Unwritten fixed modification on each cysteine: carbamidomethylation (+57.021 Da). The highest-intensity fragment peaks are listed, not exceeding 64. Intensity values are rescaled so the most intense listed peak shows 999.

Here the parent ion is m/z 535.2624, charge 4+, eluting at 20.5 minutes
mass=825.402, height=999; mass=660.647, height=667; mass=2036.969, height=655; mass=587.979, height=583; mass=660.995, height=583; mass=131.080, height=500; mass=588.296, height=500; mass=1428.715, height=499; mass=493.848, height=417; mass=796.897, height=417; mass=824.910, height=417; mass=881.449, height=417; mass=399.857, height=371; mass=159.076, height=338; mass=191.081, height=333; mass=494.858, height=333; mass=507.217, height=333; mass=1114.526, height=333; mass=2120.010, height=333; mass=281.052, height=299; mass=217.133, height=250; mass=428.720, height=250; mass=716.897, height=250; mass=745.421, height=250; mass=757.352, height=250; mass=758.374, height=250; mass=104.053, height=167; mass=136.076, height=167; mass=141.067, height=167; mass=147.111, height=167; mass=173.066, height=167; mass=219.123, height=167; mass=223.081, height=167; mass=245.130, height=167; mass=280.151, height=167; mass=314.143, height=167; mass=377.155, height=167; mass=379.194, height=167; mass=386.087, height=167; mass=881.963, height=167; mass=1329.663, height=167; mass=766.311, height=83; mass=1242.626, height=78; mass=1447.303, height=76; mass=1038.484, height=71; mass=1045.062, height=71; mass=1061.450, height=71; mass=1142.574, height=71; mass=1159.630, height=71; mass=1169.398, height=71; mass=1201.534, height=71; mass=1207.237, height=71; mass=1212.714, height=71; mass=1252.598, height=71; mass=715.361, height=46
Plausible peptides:
#1 TGSMLGYVSKEEVHIACEK, probability 99%
Mods: only the fixed ones
Calculated mass: 2137.0184 Da
Bonds covered: 12 of 18
Labelled peaks:
mass=825.402, height=999 (?); mass=660.647, height=667 (y17 3+); mass=2036.969, height=655 (y18); mass=587.979, height=583 (?); mass=660.995, height=583 (?); mass=131.080, height=500 (a2); mass=588.296, height=500 (?); mass=1428.715, height=499 (y12); mass=493.848, height=417 (?); mass=796.897, height=417 (?); mass=824.910, height=417 (y14 2+); mass=881.449, height=417 (y15 2+); mass=399.857, height=371 (?); mass=159.076, height=338 (b2); mass=191.081, height=333 (?); mass=494.858, height=333 (?); mass=507.217, height=333 (y4); mass=1114.526, height=333 (y9); mass=2120.010, height=333 (?); mass=281.052, height=299 (?); mass=217.133, height=250 (?); mass=428.720, height=250 (y7 2+); mass=716.897, height=250 (?); mass=745.421, height=250 (?); mass=757.352, height=250 (y6); mass=758.374, height=250 (?); mass=104.053, height=167 (M immonium); mass=136.076, height=167 (Y immonium); mass=141.067, height=167 (b2-H2O); mass=147.111, height=167 (y1); mass=173.066, height=167 (?); mass=219.123, height=167 (?); mass=223.081, height=167 (?); mass=245.130, height=167 (internal-ML); mass=280.151, height=167 (?); mass=314.143, height=167 (?); mass=377.155, height=167 (b4); mass=379.194, height=167 (y6 2+); mass=386.087, height=167 (?); mass=881.963, height=167 (?); mass=1329.663, height=167 (y11); mass=766.311, height=83 (?); mass=1242.626, height=78 (y10); mass=1447.303, height=76 (?); mass=1038.484, height=71 (?); mass=1045.062, height=71 (?); mass=1061.450, height=71 (?); mass=1142.574, height=71 (?); mass=1159.630, height=71 (?); mass=1169.398, height=71 (?); mass=1201.534, height=71 (?); mass=1207.237, height=71 (?); mass=1212.714, height=71 (?); mass=1252.598, height=71 (?); mass=715.361, height=46 (?)

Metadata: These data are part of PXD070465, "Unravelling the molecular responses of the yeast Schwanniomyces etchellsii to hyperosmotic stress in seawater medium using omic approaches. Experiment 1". Conditions of this sample: organism: Schwanniomyces etchellsii; strain: CECT 11406; material: yeast cells. The proteins were cleaved with trypsin. MS used: TripleTOF 6600+.